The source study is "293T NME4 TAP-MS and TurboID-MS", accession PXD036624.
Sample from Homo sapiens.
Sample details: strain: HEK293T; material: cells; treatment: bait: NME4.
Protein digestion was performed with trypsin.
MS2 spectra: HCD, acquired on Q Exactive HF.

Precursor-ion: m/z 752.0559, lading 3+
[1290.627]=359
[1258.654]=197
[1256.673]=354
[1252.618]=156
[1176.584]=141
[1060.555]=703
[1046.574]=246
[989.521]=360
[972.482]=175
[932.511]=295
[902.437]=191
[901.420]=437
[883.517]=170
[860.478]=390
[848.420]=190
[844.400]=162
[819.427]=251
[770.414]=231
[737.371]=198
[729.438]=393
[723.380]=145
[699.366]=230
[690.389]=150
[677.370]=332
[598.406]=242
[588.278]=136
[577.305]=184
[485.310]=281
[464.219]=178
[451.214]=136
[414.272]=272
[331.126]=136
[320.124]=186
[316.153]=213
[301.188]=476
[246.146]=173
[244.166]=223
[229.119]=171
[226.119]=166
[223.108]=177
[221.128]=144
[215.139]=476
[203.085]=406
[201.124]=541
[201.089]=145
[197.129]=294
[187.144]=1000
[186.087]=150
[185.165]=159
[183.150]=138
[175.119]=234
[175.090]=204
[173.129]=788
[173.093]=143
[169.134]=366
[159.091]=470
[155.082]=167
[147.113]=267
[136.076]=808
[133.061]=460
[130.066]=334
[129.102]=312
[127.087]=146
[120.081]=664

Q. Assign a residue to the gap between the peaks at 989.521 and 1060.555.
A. Delta = 71.034; match: alanine (A) (residue mass 71.037).

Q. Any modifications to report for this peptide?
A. No, there is none to report.

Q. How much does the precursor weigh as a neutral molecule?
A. 2253.146 Da, from (m/z − 1.00728) × 3.

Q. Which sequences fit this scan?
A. MALSGQQQGPPVAEMMLALGPK, confident

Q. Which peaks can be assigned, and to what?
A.
mz,ion
129.10,y1-H2O
147.11,y1
175.09,a2
203.09,b2
244.17,y2
301.19,y3
414.27,y4
485.31,y5
588.28,b6
677.37,y13++
729.44,y7
844.40,b8
860.48,y8
901.42,b9
972.48,y9-NH3
989.52,y9
1060.56,y10
1176.58,b12-H2O
1256.67,y12

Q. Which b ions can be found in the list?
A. b2, b6, b8 and b9.

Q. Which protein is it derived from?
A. Nondiscriminating glutamyl-tRNA synthetase EARS2, mitochondrial (EARS2, Q5JPH6), residues 490 to 511.

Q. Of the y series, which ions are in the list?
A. y1, y2, y3, y4, y5, y7, y8, y9, y10, y12 and y13.

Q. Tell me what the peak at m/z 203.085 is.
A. The peak at m/z 203.085 comes from b2, that is, the first 2 residues (MA), charge 1+.